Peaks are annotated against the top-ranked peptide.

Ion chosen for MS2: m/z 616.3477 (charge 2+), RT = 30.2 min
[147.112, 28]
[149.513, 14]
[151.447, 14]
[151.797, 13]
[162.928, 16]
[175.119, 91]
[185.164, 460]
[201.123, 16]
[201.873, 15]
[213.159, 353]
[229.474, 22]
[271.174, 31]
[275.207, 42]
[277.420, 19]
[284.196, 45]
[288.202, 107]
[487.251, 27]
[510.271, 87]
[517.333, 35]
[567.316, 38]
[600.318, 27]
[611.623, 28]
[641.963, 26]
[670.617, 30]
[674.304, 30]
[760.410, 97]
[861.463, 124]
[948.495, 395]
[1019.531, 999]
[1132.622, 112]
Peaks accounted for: 147.112 -> y1, 275.207 -> y2, 517.333 -> y4, 760.410 -> y6, 861.463 -> y7, 948.495 -> y8, 1019.531 -> y9, 510.271 -> y9++, 1132.622 -> y10, 213.159 -> b2, 284.196 -> b3, 185.164 -> a2
Top candidate: VLASTNEELKK, 0.99
Elemental formula: C53H94N14O19 | Precursor error: -0.9 ppm | Explained intensity: 83% | Neutral mass: 1230.681 Da

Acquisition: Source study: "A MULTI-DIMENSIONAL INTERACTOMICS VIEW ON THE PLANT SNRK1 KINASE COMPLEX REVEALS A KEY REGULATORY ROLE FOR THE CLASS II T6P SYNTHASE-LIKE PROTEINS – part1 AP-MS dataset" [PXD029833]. The sample material stems from Arabidopsis thaliana. Cleavage enzyme: trypsin.